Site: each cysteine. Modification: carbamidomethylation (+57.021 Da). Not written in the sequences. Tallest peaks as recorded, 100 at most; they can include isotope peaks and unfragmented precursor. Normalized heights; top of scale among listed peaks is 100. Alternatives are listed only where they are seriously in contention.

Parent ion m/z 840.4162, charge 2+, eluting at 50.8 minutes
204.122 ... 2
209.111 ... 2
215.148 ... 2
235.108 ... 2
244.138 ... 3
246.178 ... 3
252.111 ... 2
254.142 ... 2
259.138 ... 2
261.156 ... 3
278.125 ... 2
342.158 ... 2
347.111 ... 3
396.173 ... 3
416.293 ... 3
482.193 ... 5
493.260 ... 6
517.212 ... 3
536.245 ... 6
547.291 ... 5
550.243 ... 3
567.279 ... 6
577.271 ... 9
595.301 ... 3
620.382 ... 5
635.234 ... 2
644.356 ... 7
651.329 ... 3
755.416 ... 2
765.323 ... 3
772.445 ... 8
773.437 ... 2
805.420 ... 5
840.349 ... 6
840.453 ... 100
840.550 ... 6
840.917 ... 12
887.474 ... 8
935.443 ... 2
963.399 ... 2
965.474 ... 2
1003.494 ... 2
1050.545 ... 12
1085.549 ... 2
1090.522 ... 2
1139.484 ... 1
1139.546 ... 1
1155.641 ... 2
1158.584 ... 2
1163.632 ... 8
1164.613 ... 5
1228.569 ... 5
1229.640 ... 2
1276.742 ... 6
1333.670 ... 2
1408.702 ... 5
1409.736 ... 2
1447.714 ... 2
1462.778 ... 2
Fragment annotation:
y5+ 644.356
y6+ 772.445
y7+ 887.474
y8+ 1050.545
y9+ 1163.632
y12+ 1462.778
b3+ 347.111
b5+ 517.212
b10++ 567.279
y6-NH3+ 755.416
Best candidate: GCEGLLYDKPLMQR
Posterior probability: 99%
Other contenders: -
PTMs: only the fixed ones | Error: +0.4 ppm | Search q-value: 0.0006 | Stretches of unproven order: G1-C2, G4-L5, L11-R14

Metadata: Species sampled: Oncorhynchus mykiss. Experimental condition: material: posterior intestinal mucosa; treatment: Yersinia ruckeri biotype 2 (A7959-11) bath exposure; time: 3 days post exposure; extract: FASP tryptic digest. The sample was digested using trypsin. Measurements were performed with TripleTOF 5600 as the instrument.